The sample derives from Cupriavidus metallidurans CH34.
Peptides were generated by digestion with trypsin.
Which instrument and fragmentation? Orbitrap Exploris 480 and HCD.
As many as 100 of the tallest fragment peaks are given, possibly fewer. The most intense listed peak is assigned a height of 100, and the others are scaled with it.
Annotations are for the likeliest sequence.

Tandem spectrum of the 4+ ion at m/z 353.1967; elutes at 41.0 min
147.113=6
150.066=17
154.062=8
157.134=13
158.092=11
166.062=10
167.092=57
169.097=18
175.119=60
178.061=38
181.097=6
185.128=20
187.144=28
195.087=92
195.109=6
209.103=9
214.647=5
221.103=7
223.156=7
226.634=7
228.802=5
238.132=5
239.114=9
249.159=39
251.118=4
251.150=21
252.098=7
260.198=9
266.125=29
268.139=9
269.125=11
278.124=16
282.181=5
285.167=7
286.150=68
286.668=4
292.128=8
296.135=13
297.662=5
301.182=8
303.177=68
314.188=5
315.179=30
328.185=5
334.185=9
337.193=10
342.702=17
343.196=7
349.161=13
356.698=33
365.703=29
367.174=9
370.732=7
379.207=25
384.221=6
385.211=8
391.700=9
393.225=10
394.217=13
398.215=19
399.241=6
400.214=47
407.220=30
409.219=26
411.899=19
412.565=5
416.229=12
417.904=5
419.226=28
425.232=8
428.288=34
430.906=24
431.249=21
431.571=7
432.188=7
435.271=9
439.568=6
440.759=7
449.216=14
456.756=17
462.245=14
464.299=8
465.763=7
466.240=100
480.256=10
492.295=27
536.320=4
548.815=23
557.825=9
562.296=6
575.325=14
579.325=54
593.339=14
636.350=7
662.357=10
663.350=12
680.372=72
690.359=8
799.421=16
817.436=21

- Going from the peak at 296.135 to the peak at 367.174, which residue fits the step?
  The spacing of 71.039 matches alanine (A), whose residue mass is 71.037.

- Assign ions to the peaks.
  157.134 = AL-CO internal, 158.092 = y1-NH3, 167.092 = GH-CO internal, 175.119 = y1, 185.128 = AL internal, 195.087 = GH internal, 209.103 = HA internal, 221.103 = HT-H2O internal, 223.156 = LH-CO internal, 239.114 = HT internal, 251.150 = LH internal, 266.125 = GHA internal, 268.139 = a3, 278.124 = b3-H2O, 285.167 = y2-H2O, 286.150 = y2-NH3, 292.128 = YQ internal, 296.135 = b3, 303.177 = y2, 349.161 = b4-H2O, 356.698 = b7-H2O++, 365.703 = b7++, 367.174 = b4, 379.207 = GHAL internal, 400.214 = y6-H2O++, 407.220 = b8-H2O++, 409.219 = y6++, 416.229 = b8++, 417.904 = y10+++, 435.271 = HALL internal, 449.216 = y3-NH3, 456.756 = y7-H2O++, 462.245 = b5-H2O, 465.763 = y7++, 466.240 = y3, 480.256 = b5, 548.815 = y9-H2O++, 557.825 = y9++, 562.296 = y4-NH3, 575.325 = b6-H2O, 579.325 = y4, 593.339 = b6, 662.357 = y5-H2O, 663.350 = y5-NH3, 680.372 = y5, 799.421 = y6-H2O, 817.436 = y6

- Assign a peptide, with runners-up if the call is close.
  TGHALLHTLYQR (prob. 0.99)

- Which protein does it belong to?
  Succinate dehydrogenase flavoprotein subunit (sdhA, Q1LKG5), residues 146 to 157.